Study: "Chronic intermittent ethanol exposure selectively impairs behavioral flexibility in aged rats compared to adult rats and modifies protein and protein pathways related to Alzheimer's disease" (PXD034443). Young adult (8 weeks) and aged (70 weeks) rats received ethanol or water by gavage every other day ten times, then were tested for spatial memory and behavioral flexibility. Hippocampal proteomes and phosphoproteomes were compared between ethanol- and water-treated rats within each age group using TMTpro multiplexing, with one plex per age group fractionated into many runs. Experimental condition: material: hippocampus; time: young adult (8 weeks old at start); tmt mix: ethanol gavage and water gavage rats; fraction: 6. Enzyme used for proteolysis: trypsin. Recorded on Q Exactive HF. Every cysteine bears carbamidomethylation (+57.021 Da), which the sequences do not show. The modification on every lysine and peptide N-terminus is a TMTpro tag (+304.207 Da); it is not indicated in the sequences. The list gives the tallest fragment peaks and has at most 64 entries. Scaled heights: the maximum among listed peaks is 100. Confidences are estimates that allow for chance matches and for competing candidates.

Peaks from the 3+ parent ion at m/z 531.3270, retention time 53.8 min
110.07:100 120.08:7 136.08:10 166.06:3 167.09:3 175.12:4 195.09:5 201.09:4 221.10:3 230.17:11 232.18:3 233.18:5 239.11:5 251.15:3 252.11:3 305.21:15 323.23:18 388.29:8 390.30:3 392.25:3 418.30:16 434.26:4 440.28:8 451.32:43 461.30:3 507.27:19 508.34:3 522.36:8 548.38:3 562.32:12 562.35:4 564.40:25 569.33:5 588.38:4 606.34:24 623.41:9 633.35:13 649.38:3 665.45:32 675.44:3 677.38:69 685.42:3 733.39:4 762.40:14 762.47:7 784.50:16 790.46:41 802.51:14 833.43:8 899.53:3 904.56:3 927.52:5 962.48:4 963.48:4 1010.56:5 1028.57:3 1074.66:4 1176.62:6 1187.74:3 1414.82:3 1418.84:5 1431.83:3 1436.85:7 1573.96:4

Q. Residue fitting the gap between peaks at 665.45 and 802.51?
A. The two peaks differ by 137.06; this matches histidine (H), residue mass 137.06.

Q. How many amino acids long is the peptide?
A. The peptide is 9 residues long.

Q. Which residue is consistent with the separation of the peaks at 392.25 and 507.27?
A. For a gap of 115.02, the match is aspartate (D), with residue mass 115.03.

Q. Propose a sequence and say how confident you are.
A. {"SDVAIHTLK": 0.99}

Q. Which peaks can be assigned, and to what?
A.
- y1, 451.32
- y2, 564.40
- y3, 665.45
- y4, 802.51
- b1, 392.25
- b2, 507.27
- b3, 606.34
- b4, 677.38
- b5, 790.46
- b6, 927.52
- b7, 1028.57
- y4-H2O, 784.50
- b7-H2O, 1010.56
- a4, 649.38
- a5, 762.47
- a6, 899.53
- internal HT-H2O, 221.10
- internal HT, 239.11
- internal IH, 251.15
- H immonium, 110.07
- whole tag, 305.21

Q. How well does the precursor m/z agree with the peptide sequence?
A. theoretical_mz=531.3270; error=+0.1 ppm.

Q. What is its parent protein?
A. T-cell immunomodulatory protein (Itfg1, Q8R4E1), residues 420 to 428.

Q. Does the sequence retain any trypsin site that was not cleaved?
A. The peptide contains none.

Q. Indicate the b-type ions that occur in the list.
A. b1, b2, b3, b4, b5, b6 and b7.